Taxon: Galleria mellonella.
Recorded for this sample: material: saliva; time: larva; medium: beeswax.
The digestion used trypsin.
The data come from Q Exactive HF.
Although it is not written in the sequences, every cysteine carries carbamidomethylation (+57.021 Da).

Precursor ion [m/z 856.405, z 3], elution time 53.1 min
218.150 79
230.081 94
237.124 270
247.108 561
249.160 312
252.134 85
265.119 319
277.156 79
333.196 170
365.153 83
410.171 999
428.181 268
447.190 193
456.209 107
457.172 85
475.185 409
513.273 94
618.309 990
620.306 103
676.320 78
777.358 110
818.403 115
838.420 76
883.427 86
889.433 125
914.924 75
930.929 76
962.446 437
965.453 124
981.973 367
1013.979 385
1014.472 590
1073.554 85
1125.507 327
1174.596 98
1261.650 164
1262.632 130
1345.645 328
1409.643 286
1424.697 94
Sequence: YTYIPTAADM[Oxidation]YSTALRDPGMWK
Assignment confidence: firm, 99%
Other possibilities: none in contention
Molecular formula: C116H171N27O35S2
Matched intensity: 71%
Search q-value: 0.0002
Source protein: Basic juvenile hormone-suppressible protein 1 (LOC113509921, A0A6J1WF64)
Position in protein: 415-436
Species: Galleria mellonella
Observed mass: 2566.193 Da
Interpreted peaks:
218.150 79 ?
230.081 94 ?
237.124 270 a2
247.108 561 b2-H2O
249.160 312 int. YI-CO
252.134 85 ?
265.119 319 b2
277.156 79 int. YI
333.196 170 y2
365.153 83 ?
410.171 999 b3-H2O
428.181 268 b3
447.190 193 ?
456.209 107 int. PTAAD
457.172 85 ?
475.185 409 ?
513.273 94 ?
618.309 990 y5
620.306 103 b5-H2O
676.320 78 ?
777.358 110 y13-H2O 2+
818.403 115 ?
838.420 76 ?
883.427 86 ?
889.433 125 y7
914.924 75 y16 2+
930.929 76 ?
962.446 437 ?
965.453 124 y17 2+
981.973 367 y18-CH4SO 2+
1013.979 385 y18 2+
1014.472 590 y18 2+ iso1
1073.554 85 y9
1125.507 327 b10-H2O
1174.596 98 y10
1261.650 164 y11
1262.632 130 ?
1345.645 328 ?
1409.643 286 ?
1424.697 94 y12